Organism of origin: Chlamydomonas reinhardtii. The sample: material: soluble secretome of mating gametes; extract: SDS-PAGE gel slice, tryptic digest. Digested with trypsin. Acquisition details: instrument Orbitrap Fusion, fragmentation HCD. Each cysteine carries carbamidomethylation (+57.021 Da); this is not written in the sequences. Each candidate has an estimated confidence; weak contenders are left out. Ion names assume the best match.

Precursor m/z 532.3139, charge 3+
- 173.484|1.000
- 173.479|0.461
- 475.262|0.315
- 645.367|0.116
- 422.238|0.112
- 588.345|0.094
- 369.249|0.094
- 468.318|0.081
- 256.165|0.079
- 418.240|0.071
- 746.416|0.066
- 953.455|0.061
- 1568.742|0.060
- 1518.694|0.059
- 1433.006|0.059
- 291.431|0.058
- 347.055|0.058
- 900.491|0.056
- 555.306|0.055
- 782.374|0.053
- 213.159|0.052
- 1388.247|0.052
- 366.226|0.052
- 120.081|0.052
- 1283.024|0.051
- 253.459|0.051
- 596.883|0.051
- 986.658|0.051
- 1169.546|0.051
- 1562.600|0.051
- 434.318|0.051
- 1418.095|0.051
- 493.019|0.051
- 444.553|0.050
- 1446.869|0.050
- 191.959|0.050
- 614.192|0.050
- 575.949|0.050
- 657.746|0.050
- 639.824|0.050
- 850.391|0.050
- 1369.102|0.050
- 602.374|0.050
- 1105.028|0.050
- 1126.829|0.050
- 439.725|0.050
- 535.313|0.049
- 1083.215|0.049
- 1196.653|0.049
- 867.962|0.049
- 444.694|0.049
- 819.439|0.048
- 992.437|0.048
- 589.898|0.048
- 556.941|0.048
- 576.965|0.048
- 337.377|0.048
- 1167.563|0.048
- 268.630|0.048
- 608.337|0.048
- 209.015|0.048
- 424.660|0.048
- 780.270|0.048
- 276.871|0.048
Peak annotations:
mz,ion
256.165,b3+
369.249,b4+
418.240,y4+
422.238,y9++
468.318,b5+
475.262,y5+
555.306,y13-H2O++
588.345,y6+
645.367,y7+
746.416,y8+
900.491,y10+
Top hit: VGVLVVGAGPTGLGAATR (confidence 99%)
Modified residues: none; Chemical formula: C70H123N21O21; Monoisotopic mass: 1593.9202 Da; Precursor mass error: -0.2 ppm; Bonds covered: 10 of 17; Protein match: Adrenodoxin reductase (EZY10, A2PZC1); Position in protein: 6-23; Species: Chlamydomonas reinhardtii; Neutral mass: 1593.920 Da; Order taken from the database: V1-V3, V6-A8, A15-R18